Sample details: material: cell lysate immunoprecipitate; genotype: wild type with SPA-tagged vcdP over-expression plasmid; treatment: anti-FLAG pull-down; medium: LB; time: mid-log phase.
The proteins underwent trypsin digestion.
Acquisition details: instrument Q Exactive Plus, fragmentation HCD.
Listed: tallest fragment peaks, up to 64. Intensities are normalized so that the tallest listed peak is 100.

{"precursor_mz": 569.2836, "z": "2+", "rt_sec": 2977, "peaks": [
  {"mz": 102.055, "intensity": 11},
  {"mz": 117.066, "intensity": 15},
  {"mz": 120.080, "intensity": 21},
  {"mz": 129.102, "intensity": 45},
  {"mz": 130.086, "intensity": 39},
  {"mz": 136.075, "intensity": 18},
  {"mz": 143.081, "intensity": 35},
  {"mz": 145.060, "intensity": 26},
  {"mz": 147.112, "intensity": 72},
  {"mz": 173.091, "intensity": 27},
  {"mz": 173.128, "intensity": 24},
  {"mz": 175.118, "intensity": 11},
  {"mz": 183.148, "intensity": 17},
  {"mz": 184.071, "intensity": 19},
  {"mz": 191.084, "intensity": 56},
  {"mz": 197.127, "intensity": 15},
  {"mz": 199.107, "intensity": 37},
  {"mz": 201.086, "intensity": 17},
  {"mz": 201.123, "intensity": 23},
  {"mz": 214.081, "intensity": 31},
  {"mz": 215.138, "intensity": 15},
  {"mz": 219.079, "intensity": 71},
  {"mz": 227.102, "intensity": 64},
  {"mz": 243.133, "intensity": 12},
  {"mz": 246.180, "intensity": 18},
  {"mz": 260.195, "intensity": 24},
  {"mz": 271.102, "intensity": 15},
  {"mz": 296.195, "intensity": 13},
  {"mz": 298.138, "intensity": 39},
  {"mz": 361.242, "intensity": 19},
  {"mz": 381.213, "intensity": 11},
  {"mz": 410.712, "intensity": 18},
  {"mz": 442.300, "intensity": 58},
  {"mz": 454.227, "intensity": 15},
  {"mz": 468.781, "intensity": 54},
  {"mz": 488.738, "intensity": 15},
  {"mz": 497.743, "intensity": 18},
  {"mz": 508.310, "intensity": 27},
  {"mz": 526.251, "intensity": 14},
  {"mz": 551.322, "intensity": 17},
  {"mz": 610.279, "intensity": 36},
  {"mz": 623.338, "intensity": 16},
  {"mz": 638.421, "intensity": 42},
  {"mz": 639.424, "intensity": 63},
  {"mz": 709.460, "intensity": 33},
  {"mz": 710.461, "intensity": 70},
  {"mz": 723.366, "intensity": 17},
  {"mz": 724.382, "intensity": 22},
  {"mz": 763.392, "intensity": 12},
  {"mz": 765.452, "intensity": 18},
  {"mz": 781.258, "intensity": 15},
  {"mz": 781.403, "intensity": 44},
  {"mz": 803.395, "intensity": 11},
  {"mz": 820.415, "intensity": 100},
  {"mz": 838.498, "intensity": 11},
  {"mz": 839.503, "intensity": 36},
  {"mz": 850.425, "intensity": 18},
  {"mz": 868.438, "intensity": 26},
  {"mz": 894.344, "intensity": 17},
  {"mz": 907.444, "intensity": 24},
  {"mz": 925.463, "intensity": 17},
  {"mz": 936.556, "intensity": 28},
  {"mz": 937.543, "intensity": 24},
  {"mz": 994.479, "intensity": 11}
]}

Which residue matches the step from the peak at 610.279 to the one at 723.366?
They sit 113.087 apart, and that matches leucine or isoleucine (L/I) (residue mass 113.084).

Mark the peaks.
102.06	immonium E
129.10	y1-H2O+
130.09	y1-NH3+
136.08	immonium Y
147.11	y1+
191.08	a2+
219.08	b2+
410.71	y7++
610.28	y5+
723.37	y6+
803.40	y7-NH3+
820.42	y7+

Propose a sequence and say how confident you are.
#1 SMVPIGNYEK [0.99]

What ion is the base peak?
Ion y7+ is the peak at m/z 820.415: the last 7 residues (PIGNYEK), charge 1+.

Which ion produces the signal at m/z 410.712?
That peak, m/z 410.712, is y7++: the last 7 residues (PIGNYEK), charge 2+.